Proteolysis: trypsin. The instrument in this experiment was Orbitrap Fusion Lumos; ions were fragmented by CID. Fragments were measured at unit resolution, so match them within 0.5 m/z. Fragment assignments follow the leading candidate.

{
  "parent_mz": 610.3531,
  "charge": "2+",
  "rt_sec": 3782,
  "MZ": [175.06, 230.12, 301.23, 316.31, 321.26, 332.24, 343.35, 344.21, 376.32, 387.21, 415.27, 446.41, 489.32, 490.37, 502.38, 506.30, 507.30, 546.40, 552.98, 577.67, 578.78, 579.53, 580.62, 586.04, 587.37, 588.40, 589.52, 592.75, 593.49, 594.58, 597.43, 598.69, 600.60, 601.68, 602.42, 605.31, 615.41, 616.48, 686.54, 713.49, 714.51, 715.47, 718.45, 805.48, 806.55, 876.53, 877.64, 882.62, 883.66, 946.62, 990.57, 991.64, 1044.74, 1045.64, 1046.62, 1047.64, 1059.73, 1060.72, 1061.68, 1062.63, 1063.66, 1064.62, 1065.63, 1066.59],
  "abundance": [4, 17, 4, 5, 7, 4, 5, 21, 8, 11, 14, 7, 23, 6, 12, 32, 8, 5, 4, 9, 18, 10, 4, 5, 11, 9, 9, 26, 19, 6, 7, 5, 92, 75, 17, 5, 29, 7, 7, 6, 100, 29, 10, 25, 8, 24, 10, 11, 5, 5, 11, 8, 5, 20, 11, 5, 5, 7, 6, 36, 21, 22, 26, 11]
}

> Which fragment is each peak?
- 175.06: y1 +R
- 506.30: y4 +PAY
- 605.31: y5 +V
- 718.45: y6 +L
- 805.48: y7 +S
- 876.53: y8 +A
- 344.21: b1 +(+229.16)-N
- 415.27: b2 +A
- 502.38: b3 +S
- 615.41: b4 +L
- 714.51: b5 +V
- 882.62: b7 +PA
- 1045.64: b8 +Y
- 321.26: y2-17
- 489.32: y4-17
- 597.43: b4-18
- 316.31: a1
- 387.21: a2
- 686.54: a5
- 587.37: a4 or y5-18
- 490.37: y4-17 isotope
- 507.30: y4 isotope
- 616.48: b4 isotope
- 715.47: b5 isotope
- 806.55: y7 isotope
- 877.64: y8 isotope
- 883.66: b7 isotope
- 1046.62: b8 isotope

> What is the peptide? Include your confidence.
(+229.16)-NASLVPAYR
Probability: 0.99

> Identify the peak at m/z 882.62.
The peak at m/z 882.62 belongs to b7, i.e. the first 7 residues (NASLVPA), charge 1+.

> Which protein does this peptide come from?
phosphoglucomutase (alpha-D-glucose-1,6-bisphosphate-dependent) (Synpcc7942_0156, Q31RY1), residues 304 to 312.

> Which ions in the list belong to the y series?
y1, y4, y5, y6, y7 and y8.